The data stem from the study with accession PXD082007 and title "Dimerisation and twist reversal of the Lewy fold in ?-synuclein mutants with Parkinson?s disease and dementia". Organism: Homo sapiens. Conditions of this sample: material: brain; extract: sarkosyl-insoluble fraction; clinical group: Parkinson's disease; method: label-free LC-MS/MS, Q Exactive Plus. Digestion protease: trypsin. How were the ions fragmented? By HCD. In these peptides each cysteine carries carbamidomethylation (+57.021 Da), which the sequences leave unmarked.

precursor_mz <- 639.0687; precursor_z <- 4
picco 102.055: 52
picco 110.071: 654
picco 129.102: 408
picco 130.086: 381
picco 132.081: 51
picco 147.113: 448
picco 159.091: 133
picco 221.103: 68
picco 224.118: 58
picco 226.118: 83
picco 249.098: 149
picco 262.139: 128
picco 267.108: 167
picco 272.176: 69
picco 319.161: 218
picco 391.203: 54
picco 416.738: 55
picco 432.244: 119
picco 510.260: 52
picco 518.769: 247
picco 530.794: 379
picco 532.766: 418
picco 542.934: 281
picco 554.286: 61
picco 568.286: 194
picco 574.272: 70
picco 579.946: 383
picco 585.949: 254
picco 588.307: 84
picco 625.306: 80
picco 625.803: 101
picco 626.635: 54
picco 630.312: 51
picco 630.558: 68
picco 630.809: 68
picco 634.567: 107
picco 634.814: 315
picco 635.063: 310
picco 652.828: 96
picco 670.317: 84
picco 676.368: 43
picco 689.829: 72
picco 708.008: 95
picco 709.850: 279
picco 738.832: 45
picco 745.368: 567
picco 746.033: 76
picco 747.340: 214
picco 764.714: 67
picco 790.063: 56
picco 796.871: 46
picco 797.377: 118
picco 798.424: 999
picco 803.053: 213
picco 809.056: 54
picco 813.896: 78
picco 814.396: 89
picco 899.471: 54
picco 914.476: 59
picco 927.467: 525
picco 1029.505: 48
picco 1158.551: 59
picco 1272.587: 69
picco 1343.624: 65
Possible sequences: {"WLRNIDEHANEDVERMLLGN(+0.98)K": "99%"}
Precursor neutral mass: 2552.246 Da
Fragment annotation: y1 147.113; y2 262.139; y3 319.161; y4 432.244; y6 676.368; y7 2+ 416.738; y9 2+ 530.794; y10 2+ 588.307; y11 2+ 652.828; y12 2+ 709.850; y13 2+ 745.368; y14 2+ 813.896; y14 3+ 542.934; y15 3+ 585.949; b6 798.424; b7 927.467; b8 2+ 532.766; b9 2+ 568.286; b10 2+ 625.306; b11 2+ 689.829; b12 2+ 747.340; b13 2+ 796.871; b15 3+ 626.635; b16 3+ 670.317; b17 3+ 708.008; b19 3+ 764.714; b20 3+ 803.053; y1-H2O 129.102; y1-NH3 130.086; b6-NH3 2+ 391.203; b12-NH3 2+ 738.832; a2 272.176; a7 899.471; precursor-H2O 4+ 634.567; precursor-NH3 4+ 634.814; EH-H2O internal 249.098; EH internal 267.108; imm E 102.055; imm H 110.071; imm W 159.091; b10 2+ isotope 625.803; precursor-NH3 4+ isotope 635.063; y14 2+ isotope 814.396